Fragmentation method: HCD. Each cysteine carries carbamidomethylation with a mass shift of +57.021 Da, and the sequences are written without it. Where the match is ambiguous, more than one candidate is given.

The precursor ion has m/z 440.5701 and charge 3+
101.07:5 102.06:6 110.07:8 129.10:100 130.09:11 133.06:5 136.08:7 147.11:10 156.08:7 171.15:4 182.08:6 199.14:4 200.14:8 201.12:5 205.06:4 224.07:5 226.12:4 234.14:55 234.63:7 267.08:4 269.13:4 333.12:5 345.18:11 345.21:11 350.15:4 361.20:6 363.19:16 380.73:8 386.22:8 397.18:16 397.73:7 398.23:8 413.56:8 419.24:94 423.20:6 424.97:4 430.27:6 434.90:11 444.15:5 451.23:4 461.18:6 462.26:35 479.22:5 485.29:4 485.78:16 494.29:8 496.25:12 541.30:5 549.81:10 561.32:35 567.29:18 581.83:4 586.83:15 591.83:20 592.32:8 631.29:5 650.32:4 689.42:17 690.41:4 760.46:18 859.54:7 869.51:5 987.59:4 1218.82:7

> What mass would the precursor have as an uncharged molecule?
M = (m/z − 1.00728) × 3 = 1318.688 Da.

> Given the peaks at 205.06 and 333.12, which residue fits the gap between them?
Peak-to-peak difference 128.06; matches glutamine (Q), residue mass 128.06.

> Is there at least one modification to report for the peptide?
Yes, list oxidation on M1.

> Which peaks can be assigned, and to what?
101.07 [imm. Q], 102.06 [imm. E], 129.10 [y(1)-H2O], 130.09 [y(1)-NH3], 147.11 [y(1)], 171.15 [int. VV-CO], 199.14 [int. VV], 200.14 [int. AK], 205.06 [b(2)], 234.14 [y(2)], 269.13 [b(3)-CH4SO], 333.12 [b(3)], 345.18 [y(3)-H2O], 345.21 [y(6)(2+)], 363.19 [y(3)], 380.73 [y(7)(2+)], 397.18 [b(4)-CH4SO], 419.24 [parent-CH4SO(3+)], 430.27 [y(8)(2+)], 434.90 [parent-NH3(3+)], 444.15 [b(4)-NH3], 461.18 [b(4)], 462.26 [y(4)], 485.29 [y(9)-H2O(2+)], 485.78 [y(9)-NH3(2+)], 494.29 [y(9)(2+)], 496.25 [b(5)-CH4SO], 549.81 [y(10)-NH3(2+)], 561.32 [y(5)], 567.29 [b(6)-CH4SO], 586.83 [y(11)(2+)], 631.29 [b(6)], 689.42 [y(6)], 760.46 [y(7)], 987.59 [y(9)]

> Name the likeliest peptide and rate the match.
M(ox)GQQVAKVVESK - confident, 99%

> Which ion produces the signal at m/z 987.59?
m/z 987.59 is labelled y(9), which refers to the last 9 residues (QVAKVVESK), charge 1+.

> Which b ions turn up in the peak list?
b2, b3, b4 and b6.

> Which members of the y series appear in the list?
y1, y2, y3, y4, y5, y6, y7, y8, y9 and y11.

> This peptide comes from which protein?
Prostaglandin reductase 1 (PTGR1, Q14914), residues 64 to 75.